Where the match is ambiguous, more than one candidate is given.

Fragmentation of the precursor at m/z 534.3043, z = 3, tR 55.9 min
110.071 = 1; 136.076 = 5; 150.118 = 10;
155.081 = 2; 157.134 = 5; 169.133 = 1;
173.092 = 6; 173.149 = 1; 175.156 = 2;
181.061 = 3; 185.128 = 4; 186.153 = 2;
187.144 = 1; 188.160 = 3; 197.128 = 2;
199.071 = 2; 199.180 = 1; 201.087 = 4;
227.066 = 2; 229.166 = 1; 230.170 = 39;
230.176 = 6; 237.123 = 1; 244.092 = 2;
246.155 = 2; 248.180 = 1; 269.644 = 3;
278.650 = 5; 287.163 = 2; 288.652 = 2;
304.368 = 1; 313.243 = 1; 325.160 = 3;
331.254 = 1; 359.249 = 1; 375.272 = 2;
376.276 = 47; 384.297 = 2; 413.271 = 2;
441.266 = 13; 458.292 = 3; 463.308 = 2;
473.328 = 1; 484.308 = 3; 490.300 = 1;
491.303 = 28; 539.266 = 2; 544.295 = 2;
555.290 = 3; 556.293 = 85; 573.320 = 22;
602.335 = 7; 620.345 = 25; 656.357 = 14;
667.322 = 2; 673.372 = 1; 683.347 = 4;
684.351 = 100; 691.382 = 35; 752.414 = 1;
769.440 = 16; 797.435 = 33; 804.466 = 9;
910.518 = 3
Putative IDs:
  [TMT6plex]-PNDQILAEDK[TMT6plex] (very high)
Modifications: a TMT 6/10/11-plex tag on the N-terminus and a TMT 6/10/11-plex tag on K10
Elemental formula: C64[13C]8H119N15[15N]2O23
Theoretical neutral mass: 1599.8874 Da
Precursor mass error: +2.3 ppm
Bonds covered: 8 of 9
Protein match: Adenosine kinase (ADK, P55263)
Position in protein: 52-61
Precursor neutral mass: 1599.891 Da
Fragment assignments:
110.071 = 1 "unassigned"; 136.076 = 5 "unassigned"; 150.118 = 10 "unassigned";
155.081 = 2 "unassigned"; 157.134 = 5 "internal LA-CO"; 169.133 = 1 "unassigned";
173.092 = 6 "internal AE-CO"; 173.149 = 1 "unassigned"; 175.156 = 2 "unassigned";
181.061 = 3 "unassigned"; 185.128 = 4 "internal LA"; 186.153 = 2 "unassigned";
187.144 = 1 "unassigned"; 188.160 = 3 "unassigned"; 197.128 = 2 "unassigned";
199.071 = 2 "unassigned"; 199.180 = 1 "unassigned"; 201.087 = 4 "internal AE";
227.066 = 2 "unassigned"; 229.166 = 1 "unassigned"; 230.170 = 39 "tag ion";
230.176 = 6 "unassigned"; 237.123 = 1 "unassigned"; 244.092 = 2 "internal DQ";
246.155 = 2 "y2++"; 248.180 = 1 "unassigned"; 269.644 = 3 "unassigned";
278.650 = 5 "unassigned"; 287.163 = 2 "unassigned"; 288.652 = 2 "unassigned";
304.368 = 1 "unassigned"; 313.243 = 1 "unassigned"; 325.160 = 3 "unassigned";
331.254 = 1 "unassigned"; 359.249 = 1 "y1-NH3"; 375.272 = 2 "unassigned";
376.276 = 47 "y1"; 384.297 = 2 "unassigned"; 413.271 = 2 "a2";
441.266 = 13 "b2"; 458.292 = 3 "unassigned"; 463.308 = 2 "unassigned";
473.328 = 1 "unassigned"; 484.308 = 3 "unassigned"; 490.300 = 1 "unassigned";
491.303 = 28 "y2"; 539.266 = 2 "b3-NH3"; 544.295 = 2 "unassigned";
555.290 = 3 "unassigned"; 556.293 = 85 "b3"; 573.320 = 22 "unassigned";
602.335 = 7 "y3-H2O"; 620.345 = 25 "y3"; 656.357 = 14 "a4";
667.322 = 2 "b4-NH3"; 673.372 = 1 "y4-H2O"; 683.347 = 4 "unassigned";
684.351 = 100 "b4"; 691.382 = 35 "y4"; 752.414 = 1 "unassigned";
769.440 = 16 "a5"; 797.435 = 33 "b5"; 804.466 = 9 "y5";
910.518 = 3 "b6"

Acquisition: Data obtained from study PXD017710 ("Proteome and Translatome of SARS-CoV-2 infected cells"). The sample was prepared from Homo sapiens. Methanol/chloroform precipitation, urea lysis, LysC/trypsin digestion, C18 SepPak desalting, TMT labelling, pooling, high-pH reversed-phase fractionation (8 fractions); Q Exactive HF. Sample conditions: run type: fraction series; material: cells; fraction: 2. Enzymatic digestion was performed using trypsin. Mass spectrometer Q Exactive HF, fragmentation HCD.